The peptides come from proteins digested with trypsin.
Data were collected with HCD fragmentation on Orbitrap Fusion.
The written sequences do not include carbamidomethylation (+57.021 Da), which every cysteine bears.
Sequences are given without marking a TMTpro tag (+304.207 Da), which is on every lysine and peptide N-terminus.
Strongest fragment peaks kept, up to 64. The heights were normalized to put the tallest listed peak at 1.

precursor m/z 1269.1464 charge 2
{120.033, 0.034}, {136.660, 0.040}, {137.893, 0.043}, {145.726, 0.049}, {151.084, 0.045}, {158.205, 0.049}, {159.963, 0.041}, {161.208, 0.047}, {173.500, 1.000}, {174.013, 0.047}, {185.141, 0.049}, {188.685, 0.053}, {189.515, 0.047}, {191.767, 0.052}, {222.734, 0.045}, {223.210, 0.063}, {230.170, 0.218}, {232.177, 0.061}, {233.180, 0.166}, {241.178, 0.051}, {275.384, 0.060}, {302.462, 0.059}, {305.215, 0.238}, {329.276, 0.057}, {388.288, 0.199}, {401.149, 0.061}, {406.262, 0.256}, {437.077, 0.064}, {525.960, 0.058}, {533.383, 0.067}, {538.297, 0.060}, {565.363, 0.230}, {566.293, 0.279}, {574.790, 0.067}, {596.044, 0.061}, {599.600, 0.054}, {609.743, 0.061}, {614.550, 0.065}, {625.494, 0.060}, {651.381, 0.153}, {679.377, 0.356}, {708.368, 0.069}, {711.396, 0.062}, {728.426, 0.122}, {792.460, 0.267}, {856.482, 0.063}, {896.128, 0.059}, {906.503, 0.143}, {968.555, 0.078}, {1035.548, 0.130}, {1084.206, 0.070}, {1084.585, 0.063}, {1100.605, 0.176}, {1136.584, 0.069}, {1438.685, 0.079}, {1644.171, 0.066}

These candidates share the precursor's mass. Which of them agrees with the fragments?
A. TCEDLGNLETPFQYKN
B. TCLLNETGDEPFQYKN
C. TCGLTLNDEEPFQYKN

It's B: TCLLNETGDEPFQYKN.

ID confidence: firm
Matched peaks:
565.363 y2
728.426 y3
856.482 y4
1100.605 y6
406.262 b1
566.293 b2
679.377 b3
792.460 b4
906.503 b5
1035.548 b6
1136.584 b7
711.396 y3-NH3
538.297 a2
651.381 a3
968.555 internal PFQYK
305.215 tag ion